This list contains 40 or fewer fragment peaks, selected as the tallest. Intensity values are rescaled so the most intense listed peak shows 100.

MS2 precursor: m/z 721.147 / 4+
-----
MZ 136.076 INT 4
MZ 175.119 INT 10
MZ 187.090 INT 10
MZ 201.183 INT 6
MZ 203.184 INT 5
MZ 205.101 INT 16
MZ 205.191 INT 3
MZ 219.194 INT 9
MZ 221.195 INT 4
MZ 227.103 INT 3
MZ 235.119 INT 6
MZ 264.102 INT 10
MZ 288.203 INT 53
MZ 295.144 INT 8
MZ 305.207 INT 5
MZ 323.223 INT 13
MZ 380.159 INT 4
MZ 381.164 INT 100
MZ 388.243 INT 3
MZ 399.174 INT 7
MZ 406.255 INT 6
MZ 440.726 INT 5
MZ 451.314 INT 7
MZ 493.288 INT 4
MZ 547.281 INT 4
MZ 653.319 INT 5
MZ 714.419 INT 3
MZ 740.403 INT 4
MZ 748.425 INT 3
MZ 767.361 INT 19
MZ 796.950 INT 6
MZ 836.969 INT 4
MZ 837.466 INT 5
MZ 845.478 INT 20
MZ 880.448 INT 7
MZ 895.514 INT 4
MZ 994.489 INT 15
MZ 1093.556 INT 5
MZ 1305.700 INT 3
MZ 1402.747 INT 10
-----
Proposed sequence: [iTRAQ8plex]-TSC[Carbamidomethyl]NLNVVPPHVEFLRPLTDLR (prob. 0.99)
Modifications: an iTRAQ 8-plex tag on the N-terminus and carbamidomethylation on C3 | Molecular formula: C121[13C]7H209N36[15N]O36S | Share of listed intensity explained: 39% | Precursor neutral mass: 2880.559 Da | Residues the ladder does not order: H11-R16, P17-D20
Peaks accounted for:
-----
MZ 136.076 INT 4 = ?
MZ 175.119 INT 10 = y1
MZ 187.090 INT 10 = ?
MZ 201.183 INT 6 = ?
MZ 203.184 INT 5 = ?
MZ 205.101 INT 16 = ?
MZ 205.191 INT 3 = ?
MZ 219.194 INT 9 = ?
MZ 221.195 INT 4 = ?
MZ 227.103 INT 3 = ?
MZ 235.119 INT 6 = ?
MZ 264.102 INT 10 = ?
MZ 288.203 INT 53 = y2
MZ 295.144 INT 8 = ?
MZ 305.207 INT 5 = ?
MZ 323.223 INT 13 = ?
MZ 380.159 INT 4 = ?
MZ 381.164 INT 100 = ?
MZ 388.243 INT 3 = ?
MZ 399.174 INT 7 = ?
MZ 406.255 INT 6 = b1
MZ 440.726 INT 5 = ?
MZ 451.314 INT 7 = ?
MZ 493.288 INT 4 = b2
MZ 547.281 INT 4 = ?
MZ 653.319 INT 5 = b3
MZ 714.419 INT 3 = y6
MZ 740.403 INT 4 = ?
MZ 748.425 INT 3 = y12²⁺
MZ 767.361 INT 19 = b4
MZ 796.950 INT 6 = y13²⁺
MZ 836.969 INT 4 = y14-NH3²⁺
MZ 837.466 INT 5 = y14-NH3²⁺ 13C
MZ 845.478 INT 20 = y14²⁺
MZ 880.448 INT 7 = b5
MZ 895.514 INT 4 = ?
MZ 994.489 INT 15 = b6
MZ 1093.556 INT 5 = b7
MZ 1305.700 INT 3 = ?
MZ 1402.747 INT 10 = ?
-----

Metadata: The sample was prepared from Sus scrofa domesticus. The protease here was trypsin. Run on Orbitrap Fusion, fragmented with HCD.